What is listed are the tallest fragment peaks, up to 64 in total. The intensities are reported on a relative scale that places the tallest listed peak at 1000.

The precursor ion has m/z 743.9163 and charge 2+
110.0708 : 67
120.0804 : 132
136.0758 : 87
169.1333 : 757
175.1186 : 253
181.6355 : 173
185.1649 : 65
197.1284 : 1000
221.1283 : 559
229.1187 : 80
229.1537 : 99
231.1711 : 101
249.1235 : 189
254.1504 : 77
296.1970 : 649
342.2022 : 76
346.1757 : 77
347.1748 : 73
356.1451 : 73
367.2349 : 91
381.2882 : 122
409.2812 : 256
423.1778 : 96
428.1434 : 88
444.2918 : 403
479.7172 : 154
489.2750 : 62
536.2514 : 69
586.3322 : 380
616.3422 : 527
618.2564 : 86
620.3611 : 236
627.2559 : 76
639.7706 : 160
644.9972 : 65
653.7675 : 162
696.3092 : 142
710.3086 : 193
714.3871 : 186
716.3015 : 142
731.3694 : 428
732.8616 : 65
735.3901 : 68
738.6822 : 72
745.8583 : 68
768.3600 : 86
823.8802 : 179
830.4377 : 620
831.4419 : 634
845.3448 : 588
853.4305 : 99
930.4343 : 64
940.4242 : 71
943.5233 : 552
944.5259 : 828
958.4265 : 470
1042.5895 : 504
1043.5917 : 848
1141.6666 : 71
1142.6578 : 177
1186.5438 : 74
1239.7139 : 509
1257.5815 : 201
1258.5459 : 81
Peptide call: TFPVVLVDGDGIVR
Certainty: 99%
PTMs: none
Share of listed intensity explained: 37%
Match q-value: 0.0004
Cleavage: one end was not made by the enzyme
Order not fixed by the main ion series: T1-F2, G9-D10, G11-V13
Annotation: 120.0804 imm(F); 175.1186 y1; 221.1283 a2; 249.1235 b2; 296.1970 int PVV; 346.1757 b3; 409.2812 int PVVL; 444.2918 y4; 616.3422 y6; 731.3694 y7; 830.4377 y8; 831.4419 y8 13C; 943.5233 y9; 1042.5895 y10; 1141.6666 y11

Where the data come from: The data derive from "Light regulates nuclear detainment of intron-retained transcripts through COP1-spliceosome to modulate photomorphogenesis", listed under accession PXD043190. Derived from Arabidopsis thaliana. The sample: genotype: DCS2 overexpression (YFP tag); treatment: immunoprecipitation bait DCS2 (YFP tag). enzyme=trypsin. Instrument: Orbitrap Fusion, HCD.